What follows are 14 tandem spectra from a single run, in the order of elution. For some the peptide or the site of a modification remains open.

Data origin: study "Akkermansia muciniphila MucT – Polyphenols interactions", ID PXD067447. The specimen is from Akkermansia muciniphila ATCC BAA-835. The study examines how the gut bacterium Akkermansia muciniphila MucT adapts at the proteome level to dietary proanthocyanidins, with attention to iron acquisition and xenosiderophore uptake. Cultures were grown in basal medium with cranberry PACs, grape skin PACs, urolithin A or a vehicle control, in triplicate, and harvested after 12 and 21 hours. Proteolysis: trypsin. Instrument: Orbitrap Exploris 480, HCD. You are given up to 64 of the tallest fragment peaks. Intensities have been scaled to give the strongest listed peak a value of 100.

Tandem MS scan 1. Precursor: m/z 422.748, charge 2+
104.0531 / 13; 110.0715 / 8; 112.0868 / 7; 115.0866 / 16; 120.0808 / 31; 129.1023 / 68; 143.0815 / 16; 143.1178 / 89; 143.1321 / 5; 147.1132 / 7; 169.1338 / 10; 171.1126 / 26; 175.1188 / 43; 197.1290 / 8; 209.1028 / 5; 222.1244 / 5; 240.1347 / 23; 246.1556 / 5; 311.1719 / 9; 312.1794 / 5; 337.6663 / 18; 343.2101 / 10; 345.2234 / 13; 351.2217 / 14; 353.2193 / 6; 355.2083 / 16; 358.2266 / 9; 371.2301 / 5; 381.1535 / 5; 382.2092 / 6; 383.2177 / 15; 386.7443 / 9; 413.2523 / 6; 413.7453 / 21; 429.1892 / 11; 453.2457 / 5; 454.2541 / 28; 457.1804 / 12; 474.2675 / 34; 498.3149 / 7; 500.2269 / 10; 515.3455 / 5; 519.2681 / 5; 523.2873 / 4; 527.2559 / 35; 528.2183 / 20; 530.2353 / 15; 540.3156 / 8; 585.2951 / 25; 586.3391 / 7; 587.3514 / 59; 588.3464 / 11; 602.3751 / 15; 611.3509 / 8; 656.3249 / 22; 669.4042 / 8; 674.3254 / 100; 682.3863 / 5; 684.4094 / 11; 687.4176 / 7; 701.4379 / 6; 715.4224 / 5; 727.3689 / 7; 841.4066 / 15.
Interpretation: EKLEVAR, 0.95
From protein: 2-isopropylmalate synthase (leuA, B2ULC1)
Peak labels: y5 = 587.3514; y1 = 175.1188; y4 = 474.2675; b2-H2O = 240.1347; p-H2O++ = 413.7453; y3 = 345.2234; y6++ = 358.2266; imm. R-NH3 = 112.0868; b3-H2O = 353.2193; b3 = 371.2301; y2 = 246.1556
Probably co-isolated: KTPVNAAMAAHR (3+, m/z 422.90): y2 = 312.1794; y3 = 383.2177; y4 = 454.2541; b5 = 540.3156; y5 = 585.2951; b6 = 611.3509; y6 = 656.3249; b7 = 682.3863; y7 = 727.3689; y8 = 841.4066

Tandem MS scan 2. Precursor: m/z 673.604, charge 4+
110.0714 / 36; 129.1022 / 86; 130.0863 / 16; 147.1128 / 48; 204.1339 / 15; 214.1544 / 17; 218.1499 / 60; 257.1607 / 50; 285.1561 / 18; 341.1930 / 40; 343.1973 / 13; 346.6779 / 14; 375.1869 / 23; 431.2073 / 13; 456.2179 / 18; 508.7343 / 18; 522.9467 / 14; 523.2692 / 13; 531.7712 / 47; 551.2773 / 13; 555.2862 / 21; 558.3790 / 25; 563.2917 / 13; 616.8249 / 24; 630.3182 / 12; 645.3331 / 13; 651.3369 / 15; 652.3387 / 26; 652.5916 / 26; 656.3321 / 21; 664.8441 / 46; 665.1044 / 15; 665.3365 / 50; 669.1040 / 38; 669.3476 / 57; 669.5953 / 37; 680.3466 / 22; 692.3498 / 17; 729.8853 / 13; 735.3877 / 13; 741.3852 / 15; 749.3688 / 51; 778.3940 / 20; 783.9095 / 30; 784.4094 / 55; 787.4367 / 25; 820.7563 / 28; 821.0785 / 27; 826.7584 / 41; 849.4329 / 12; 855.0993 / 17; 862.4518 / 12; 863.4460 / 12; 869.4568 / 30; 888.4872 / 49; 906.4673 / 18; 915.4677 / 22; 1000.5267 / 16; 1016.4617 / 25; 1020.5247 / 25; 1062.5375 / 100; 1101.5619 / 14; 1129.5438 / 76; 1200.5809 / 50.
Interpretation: no peptide assigned

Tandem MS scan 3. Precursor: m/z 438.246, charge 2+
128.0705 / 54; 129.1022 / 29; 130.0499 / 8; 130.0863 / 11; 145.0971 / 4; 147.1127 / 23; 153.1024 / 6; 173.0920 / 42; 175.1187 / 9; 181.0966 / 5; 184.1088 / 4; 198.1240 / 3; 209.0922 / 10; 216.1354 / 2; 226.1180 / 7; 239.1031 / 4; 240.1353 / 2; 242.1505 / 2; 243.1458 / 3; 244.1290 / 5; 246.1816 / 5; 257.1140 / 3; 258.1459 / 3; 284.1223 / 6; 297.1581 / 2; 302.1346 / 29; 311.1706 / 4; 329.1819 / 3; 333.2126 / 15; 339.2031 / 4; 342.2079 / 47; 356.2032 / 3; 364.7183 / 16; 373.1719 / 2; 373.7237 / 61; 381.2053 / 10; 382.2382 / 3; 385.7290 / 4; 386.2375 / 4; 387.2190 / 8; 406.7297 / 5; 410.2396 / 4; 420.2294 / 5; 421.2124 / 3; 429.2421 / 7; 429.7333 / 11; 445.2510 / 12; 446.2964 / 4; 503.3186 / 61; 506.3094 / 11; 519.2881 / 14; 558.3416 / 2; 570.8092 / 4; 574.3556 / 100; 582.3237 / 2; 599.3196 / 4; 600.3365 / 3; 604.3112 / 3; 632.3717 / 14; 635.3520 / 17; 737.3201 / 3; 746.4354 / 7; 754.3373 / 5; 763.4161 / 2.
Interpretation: ENVSISVK, 0.55
Peak labels: y7++ = 373.7237; y1-H2O = 129.1022; y1 = 147.1127; y7-H2O++ = 364.7183; y3 = 333.2126; y1-NH3 = 130.0863; p-NH3++ = 429.7333; p-H2O++ = 429.2421; y7 = 746.4354; y2 = 246.1816; y4 = 446.2964

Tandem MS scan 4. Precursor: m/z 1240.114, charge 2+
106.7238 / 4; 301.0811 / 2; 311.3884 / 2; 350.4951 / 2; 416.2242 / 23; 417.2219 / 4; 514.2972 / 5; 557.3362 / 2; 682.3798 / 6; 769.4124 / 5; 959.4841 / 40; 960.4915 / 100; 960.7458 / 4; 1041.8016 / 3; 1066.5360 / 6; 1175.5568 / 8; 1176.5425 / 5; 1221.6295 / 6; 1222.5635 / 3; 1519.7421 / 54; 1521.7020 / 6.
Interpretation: no reliable match

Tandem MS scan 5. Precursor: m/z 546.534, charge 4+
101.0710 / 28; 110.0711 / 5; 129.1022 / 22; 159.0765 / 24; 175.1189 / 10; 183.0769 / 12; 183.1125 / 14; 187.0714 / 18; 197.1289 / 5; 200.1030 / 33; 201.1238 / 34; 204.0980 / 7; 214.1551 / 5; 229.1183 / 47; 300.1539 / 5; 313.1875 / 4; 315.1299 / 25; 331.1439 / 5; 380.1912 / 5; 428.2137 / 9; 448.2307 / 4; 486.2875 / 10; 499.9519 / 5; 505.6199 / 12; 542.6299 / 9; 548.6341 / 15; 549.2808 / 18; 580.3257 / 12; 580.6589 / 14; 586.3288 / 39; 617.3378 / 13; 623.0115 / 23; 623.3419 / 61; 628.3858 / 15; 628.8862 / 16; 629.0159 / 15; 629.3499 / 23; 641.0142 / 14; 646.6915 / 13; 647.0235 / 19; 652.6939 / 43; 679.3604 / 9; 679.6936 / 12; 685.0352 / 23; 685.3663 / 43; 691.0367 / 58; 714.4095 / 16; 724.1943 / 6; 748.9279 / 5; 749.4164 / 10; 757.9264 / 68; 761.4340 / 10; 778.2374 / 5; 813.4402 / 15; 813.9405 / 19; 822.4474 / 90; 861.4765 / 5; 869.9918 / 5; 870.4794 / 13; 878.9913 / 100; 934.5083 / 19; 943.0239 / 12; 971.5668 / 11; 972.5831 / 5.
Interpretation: unassigned

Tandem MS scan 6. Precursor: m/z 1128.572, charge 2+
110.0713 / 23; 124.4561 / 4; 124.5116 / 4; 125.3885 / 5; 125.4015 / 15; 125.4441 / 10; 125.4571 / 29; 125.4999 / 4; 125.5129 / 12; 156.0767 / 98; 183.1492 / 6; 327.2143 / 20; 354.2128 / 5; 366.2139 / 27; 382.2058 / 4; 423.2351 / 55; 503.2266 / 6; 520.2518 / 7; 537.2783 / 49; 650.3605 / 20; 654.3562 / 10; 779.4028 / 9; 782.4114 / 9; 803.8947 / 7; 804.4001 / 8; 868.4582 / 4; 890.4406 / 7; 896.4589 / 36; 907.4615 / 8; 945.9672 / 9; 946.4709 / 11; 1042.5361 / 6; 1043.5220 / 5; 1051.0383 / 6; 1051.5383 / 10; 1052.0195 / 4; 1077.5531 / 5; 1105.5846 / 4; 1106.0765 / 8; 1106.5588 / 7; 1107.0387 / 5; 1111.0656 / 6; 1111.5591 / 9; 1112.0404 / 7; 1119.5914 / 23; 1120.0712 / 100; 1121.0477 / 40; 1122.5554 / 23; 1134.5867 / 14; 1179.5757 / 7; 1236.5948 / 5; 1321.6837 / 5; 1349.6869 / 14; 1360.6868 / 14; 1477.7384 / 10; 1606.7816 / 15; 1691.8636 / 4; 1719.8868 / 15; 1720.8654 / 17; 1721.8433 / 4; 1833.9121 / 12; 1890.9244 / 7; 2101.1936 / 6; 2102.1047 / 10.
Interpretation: none found

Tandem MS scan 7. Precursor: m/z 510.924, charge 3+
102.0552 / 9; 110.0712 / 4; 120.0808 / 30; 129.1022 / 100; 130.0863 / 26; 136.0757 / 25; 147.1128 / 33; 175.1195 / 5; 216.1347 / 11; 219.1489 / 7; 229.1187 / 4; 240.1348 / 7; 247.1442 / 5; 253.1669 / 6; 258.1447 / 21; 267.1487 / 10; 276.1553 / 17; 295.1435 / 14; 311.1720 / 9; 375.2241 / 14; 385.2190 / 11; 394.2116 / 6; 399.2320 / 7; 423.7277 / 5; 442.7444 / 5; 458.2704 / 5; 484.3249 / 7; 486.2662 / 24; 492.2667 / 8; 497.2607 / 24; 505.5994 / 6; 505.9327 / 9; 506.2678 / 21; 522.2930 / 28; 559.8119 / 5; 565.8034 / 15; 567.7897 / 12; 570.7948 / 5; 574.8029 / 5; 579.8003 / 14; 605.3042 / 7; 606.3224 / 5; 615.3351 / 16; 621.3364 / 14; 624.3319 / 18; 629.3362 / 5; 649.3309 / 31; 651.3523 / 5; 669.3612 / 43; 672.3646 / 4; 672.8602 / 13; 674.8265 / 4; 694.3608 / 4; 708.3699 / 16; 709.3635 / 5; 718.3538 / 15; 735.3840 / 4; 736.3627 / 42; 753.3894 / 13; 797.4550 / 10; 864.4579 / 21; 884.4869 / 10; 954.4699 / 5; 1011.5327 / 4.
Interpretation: unassigned

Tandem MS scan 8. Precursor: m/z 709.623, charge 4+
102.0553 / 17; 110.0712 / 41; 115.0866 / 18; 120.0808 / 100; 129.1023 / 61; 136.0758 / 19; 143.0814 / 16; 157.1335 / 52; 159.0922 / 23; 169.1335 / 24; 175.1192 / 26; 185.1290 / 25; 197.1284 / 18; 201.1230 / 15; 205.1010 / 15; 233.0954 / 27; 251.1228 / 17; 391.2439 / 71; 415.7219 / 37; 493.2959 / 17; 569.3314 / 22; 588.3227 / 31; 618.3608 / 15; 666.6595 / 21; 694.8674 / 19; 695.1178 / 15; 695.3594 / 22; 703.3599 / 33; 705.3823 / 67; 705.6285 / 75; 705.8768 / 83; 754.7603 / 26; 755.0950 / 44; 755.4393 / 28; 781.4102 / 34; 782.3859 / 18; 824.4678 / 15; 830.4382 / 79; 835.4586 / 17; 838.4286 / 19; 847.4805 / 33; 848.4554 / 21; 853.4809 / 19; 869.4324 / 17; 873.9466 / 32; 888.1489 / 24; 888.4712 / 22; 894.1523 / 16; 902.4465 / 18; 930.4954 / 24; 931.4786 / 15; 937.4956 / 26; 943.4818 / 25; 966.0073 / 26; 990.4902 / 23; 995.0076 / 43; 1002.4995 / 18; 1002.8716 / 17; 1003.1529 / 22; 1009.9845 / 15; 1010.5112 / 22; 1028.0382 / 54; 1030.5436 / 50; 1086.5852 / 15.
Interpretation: AAVTASYLQAIALWNAGKEDEGVAKMK, 0.60
Peak labels: y1-H2O = 129.1023; y16++ = 873.9466; y18++ = 966.0073; y17++ = 930.4954; imm. W = 159.0922; imm. Y = 136.0758; y15++ = 838.4286; a2 = 115.0866; imm. E = 102.0553; b2 = 143.0814; y20++ = 1086.5852

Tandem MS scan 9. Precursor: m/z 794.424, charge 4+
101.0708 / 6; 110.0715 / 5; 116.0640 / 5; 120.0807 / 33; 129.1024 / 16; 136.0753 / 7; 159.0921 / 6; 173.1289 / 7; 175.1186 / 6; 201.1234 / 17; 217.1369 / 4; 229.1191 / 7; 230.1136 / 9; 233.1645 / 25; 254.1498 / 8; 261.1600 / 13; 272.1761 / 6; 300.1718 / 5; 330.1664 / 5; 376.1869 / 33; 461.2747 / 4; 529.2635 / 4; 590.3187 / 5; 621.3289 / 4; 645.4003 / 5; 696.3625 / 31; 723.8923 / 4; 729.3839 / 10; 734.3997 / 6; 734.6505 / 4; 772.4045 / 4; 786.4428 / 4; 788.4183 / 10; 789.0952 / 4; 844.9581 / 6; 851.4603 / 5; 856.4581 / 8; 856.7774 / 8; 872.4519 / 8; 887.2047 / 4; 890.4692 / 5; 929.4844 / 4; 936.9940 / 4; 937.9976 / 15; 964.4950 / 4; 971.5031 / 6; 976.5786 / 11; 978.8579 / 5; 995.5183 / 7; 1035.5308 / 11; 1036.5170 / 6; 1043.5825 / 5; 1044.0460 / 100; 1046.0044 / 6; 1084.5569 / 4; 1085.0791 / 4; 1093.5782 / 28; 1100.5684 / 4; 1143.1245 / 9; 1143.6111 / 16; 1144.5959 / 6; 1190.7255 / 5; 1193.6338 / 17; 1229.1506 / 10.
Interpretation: not identified

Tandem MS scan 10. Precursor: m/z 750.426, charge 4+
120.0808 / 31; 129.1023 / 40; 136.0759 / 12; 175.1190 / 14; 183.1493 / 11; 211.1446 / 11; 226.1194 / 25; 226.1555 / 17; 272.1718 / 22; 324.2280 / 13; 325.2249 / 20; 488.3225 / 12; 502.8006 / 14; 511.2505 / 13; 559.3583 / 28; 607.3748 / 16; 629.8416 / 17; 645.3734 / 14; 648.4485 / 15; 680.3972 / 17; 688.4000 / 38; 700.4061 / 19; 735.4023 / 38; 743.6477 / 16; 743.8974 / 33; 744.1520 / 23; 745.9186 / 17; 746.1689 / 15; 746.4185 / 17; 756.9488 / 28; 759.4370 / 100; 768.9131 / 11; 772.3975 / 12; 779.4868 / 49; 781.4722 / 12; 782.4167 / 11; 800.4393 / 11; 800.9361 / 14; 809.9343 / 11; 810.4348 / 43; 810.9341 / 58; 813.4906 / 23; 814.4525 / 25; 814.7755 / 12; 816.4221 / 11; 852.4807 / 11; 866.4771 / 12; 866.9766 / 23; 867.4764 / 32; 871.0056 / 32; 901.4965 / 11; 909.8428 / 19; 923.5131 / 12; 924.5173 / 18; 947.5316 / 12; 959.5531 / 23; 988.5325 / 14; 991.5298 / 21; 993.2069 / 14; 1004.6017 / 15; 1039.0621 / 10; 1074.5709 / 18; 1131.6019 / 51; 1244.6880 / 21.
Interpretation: none found
Part of the spectrum fits: PKVPILMPQLGDSIAEATVLR (3+, m/z 750.10): y1 = 175.1190; b2 = 226.1555; b3 = 325.2249; y4 = 488.3225; y5 = 559.3583; b6 = 648.4485; y6 = 688.4000; y7 = 759.4370; b7 = 779.4868; y9 = 959.5531; b9 = 1004.6017; y11 = 1131.6019; y12 = 1244.6880

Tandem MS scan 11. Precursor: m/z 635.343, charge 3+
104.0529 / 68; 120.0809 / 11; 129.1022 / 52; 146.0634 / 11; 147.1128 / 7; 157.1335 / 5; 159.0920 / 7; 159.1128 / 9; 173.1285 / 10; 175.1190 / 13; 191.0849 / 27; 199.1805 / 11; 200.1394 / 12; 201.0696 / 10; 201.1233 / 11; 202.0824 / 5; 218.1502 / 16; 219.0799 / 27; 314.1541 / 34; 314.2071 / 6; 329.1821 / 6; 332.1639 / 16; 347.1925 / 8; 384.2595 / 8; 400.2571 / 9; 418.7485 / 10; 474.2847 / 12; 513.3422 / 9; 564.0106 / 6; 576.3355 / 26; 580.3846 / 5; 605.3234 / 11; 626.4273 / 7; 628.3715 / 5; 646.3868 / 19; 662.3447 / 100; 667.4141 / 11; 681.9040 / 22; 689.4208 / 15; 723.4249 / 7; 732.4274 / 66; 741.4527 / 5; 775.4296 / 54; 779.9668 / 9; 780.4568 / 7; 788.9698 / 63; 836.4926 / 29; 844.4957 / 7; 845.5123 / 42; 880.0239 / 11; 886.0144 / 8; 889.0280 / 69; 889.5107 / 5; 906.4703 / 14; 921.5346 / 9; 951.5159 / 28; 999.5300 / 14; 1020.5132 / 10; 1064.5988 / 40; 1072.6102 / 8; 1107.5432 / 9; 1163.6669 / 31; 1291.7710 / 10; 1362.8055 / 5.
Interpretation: no confident match

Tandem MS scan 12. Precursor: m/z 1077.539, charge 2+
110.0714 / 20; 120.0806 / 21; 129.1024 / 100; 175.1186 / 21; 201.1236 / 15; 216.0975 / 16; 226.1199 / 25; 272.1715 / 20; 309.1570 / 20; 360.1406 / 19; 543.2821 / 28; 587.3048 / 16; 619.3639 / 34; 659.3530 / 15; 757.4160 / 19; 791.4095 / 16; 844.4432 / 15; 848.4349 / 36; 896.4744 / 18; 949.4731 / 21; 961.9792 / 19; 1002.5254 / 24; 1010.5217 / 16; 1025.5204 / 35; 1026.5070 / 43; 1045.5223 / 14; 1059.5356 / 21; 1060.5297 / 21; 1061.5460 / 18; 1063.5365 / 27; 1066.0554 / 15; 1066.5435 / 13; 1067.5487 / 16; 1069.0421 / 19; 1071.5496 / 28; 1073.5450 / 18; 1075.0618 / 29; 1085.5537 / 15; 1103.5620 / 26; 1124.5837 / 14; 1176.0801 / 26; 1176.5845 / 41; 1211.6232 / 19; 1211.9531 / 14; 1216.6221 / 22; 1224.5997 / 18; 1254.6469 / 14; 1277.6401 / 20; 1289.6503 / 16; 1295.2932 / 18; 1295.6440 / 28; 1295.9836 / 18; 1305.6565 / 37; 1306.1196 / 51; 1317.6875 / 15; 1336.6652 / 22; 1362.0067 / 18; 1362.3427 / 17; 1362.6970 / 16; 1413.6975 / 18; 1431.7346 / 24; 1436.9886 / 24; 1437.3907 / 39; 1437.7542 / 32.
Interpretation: unknown

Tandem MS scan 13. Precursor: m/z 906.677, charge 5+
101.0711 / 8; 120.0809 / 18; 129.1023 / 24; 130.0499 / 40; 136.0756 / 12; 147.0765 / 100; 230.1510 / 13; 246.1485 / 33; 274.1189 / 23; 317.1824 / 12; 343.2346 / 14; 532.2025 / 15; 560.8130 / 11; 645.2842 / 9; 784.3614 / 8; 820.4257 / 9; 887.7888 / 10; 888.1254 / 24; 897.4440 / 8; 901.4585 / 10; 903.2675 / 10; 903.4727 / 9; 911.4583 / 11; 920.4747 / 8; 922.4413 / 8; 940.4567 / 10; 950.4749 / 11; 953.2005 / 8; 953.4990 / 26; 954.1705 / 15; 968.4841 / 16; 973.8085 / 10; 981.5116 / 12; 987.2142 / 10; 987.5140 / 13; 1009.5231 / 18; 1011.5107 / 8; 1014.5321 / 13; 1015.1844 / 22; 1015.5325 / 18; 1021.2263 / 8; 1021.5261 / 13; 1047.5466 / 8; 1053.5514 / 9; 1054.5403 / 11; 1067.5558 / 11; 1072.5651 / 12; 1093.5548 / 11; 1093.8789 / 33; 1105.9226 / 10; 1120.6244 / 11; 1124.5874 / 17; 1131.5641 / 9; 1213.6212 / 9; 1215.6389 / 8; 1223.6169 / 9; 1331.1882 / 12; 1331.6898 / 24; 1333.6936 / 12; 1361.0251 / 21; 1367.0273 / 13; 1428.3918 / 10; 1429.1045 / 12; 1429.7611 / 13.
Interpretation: unassigned

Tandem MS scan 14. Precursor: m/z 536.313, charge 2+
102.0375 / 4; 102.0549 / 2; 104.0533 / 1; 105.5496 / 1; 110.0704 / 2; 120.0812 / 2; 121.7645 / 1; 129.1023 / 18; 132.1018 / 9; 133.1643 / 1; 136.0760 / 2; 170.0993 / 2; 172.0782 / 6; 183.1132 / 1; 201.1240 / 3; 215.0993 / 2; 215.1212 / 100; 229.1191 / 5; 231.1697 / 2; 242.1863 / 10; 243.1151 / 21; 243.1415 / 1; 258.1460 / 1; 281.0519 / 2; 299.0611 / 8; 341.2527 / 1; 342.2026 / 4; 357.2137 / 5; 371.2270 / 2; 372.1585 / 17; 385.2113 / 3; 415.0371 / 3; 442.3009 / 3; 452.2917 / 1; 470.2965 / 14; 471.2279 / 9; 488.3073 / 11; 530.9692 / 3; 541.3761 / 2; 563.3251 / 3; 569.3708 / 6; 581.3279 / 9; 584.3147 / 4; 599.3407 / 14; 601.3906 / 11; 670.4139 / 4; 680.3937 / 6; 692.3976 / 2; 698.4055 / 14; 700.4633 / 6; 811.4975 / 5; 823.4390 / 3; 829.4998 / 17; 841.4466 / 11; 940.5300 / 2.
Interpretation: no reliable match